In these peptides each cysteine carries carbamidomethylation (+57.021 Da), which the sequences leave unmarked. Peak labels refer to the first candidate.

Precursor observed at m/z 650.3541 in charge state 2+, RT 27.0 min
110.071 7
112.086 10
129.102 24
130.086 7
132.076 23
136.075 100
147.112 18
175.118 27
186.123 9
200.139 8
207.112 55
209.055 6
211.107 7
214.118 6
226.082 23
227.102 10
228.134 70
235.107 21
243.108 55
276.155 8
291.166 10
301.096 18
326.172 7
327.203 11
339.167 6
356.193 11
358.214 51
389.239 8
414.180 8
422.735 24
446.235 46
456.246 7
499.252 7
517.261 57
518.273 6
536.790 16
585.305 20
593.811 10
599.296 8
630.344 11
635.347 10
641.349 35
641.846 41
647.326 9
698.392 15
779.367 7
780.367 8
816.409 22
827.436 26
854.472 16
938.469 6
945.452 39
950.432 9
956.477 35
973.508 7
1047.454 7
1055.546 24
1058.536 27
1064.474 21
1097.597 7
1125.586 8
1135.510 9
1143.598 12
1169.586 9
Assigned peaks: 112.086 = imm(R-NH3) | 175.118 = y1 | 186.123 = internal-NV-CO | 200.139 = a2 | 211.107 = b2-NH3 | 214.118 = internal-NV | 228.134 = b2 | 327.203 = b3 | 358.214 = y6²⁺ | 422.735 = y7²⁺ | 446.235 = y4 | 456.246 = b4 | 536.790 = y9²⁺ | 585.305 = y5-NH3 | 593.811 = y10²⁺ | 641.349 = precursor-H2O²⁺ | 641.846 = precursor-NH3²⁺ | 698.392 = y6-NH3 | 827.436 = y7-NH3 | 854.472 = b7 | 956.477 = y8-NH3 | 973.508 = y8 | 1055.546 = y9-NH3 | 1097.597 = a10 | 1125.586 = b10 | 1169.586 = y10-NH3
Candidate peptides:
  LNVEEIRPSSR | 99%
Modifications: none
Theoretical neutral mass: 1298.6943 Da
Precursor error: -0.5 ppm
Explained intensity: 44%
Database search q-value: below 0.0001
Likely also present: NQIEGELPEGSK, charge 2, m/z 650.82; its peaks: 147.112 = y1 | 243.108 = b2 | 291.166 = y3 | 356.193 = b3 | 517.261 = y5 | 630.344 = y6 | 816.409 = y8 | 945.452 = y9 | 1058.536 = y10

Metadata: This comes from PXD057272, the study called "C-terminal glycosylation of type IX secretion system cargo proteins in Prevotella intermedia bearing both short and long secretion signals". Source organism: Prevotella intermedia ATCC 25611 = DSM 20706. Conditions of this sample: strain: ATCC 25611; medium: brain-heart infusion and tryptic soy broth with hemin, vitamin K and cysteine; time: 24 h growth. Digest: trypsin. Which instrument? Orbitrap Fusion Lumos.